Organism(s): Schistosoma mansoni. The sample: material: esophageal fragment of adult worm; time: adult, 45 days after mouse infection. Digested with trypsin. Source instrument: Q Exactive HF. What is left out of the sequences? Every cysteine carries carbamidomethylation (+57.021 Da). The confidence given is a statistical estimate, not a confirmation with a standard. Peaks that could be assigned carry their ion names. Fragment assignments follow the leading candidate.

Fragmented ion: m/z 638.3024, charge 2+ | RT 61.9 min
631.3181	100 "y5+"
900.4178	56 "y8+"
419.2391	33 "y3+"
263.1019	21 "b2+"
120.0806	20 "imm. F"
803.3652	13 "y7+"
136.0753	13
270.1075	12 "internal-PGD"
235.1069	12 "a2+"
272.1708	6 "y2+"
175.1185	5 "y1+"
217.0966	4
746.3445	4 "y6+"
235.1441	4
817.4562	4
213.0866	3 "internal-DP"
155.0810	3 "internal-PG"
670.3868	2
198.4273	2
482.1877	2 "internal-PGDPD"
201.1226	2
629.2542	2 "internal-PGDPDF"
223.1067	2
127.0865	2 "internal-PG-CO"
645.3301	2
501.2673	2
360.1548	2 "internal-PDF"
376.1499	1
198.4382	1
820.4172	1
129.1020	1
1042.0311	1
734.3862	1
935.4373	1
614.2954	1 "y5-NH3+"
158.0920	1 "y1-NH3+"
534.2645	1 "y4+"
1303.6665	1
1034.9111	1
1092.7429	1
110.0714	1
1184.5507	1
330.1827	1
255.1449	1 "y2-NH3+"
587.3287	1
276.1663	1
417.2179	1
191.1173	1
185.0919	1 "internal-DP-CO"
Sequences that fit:
1. FDIPGDPDFPR [confident]
Explained intensity: 84%
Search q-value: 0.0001
Protein: Actin-related protein 2/3 complex subunit 3 (G4VSI1)
Position in protein: 103-113
Protein's organism: Schistosoma mansoni
Measured neutral mass: 1274.590 Da